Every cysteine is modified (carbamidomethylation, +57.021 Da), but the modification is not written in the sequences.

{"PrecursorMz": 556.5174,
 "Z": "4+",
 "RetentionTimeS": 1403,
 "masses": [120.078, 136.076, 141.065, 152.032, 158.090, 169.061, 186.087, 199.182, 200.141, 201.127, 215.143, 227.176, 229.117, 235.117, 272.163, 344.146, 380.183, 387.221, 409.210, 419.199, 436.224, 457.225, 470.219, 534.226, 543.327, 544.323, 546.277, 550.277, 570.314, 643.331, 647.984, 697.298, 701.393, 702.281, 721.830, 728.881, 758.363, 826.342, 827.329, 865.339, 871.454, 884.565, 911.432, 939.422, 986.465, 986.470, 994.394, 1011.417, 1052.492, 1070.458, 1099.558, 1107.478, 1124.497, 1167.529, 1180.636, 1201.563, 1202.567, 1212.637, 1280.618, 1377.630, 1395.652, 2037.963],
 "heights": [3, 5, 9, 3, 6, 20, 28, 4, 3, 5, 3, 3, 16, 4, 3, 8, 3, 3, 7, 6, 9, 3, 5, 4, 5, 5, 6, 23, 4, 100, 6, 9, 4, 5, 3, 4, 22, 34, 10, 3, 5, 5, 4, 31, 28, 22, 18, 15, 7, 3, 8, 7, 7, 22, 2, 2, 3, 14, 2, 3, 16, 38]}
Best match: ANPPHSDYELIDIDPHFSR (confidence 0.90)
Modifications: none | Elemental formula: C99H143N27O32 | Bonds covered: 8 of 18 | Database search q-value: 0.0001 | Order not fixed by the main ion series: A1-N2, P3-E9, H16-R19
Peak identities:
Imm-Y	136.076
a2	158.090
b2-NH3	169.061
b2	186.087
int(LI-CO)	199.182
int(LI)	227.176
int(ID)	229.117
int(PH)	235.117
int(DID)	344.146
y7++	436.224
y4	546.277
y9++	550.277
y5	643.331
int(PPHSDY)	697.298
b7-NH3	702.281
y6	758.363
b8-NH3	865.339
y7	871.454
y8	986.470
b9-NH3	994.394
b9	1011.417
y9	1099.558
b10-NH3	1107.478
b10	1124.497
y10	1212.637
y17	2037.963

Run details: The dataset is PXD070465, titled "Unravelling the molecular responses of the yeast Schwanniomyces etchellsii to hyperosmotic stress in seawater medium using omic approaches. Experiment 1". Sample details: organism: Schwanniomyces etchellsii; strain: CECT 11406; material: yeast cells. Digestion: trypsin. The mass spectrometer was TripleTOF 6600+.